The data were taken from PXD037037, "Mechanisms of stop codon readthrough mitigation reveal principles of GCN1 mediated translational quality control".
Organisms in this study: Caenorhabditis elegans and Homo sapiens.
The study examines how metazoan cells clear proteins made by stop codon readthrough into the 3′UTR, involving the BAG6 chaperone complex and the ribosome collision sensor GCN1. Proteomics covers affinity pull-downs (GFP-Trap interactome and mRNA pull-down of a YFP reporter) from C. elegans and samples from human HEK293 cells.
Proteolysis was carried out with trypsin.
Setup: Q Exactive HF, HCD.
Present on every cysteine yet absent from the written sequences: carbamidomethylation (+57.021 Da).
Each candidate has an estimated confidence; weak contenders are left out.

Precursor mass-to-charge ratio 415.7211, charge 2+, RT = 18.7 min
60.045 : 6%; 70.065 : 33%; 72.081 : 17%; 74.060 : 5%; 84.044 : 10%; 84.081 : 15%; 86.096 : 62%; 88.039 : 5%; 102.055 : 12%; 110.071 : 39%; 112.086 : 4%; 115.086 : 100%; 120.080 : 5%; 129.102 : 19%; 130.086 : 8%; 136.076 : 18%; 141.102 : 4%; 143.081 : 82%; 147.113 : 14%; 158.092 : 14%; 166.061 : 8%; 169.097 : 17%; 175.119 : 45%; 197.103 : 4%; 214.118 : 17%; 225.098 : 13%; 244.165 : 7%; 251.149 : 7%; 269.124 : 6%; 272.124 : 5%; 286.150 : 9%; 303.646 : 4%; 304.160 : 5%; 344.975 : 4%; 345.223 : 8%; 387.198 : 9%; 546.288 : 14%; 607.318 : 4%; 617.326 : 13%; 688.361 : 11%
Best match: AAAAELER
Probability correct: 98%
Precursor mass error: -2.1 ppm | Cleavages seen: 5 of 7 | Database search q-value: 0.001 | Protein match: Chondroitin sulfate glucuronyltransferase (CHPF2, Q9P2E5) | Observed mass: 829.428 Da
Matched peaks: 175.119 [y1] | 304.160 [y2] | 546.288 [y4] | 617.326 [y5] | 688.361 [y6] | 143.081 [b2] | 214.118 [b3] | 158.092 [y1-NH3] | 286.150 [y2-H2O] | 115.086 [a2] | 272.124 [internal AAE] | 84.044 [imm. E-H2O] | 86.096 [imm. L/I] | 102.055 [imm. E] | 112.086 [imm. R-NH3]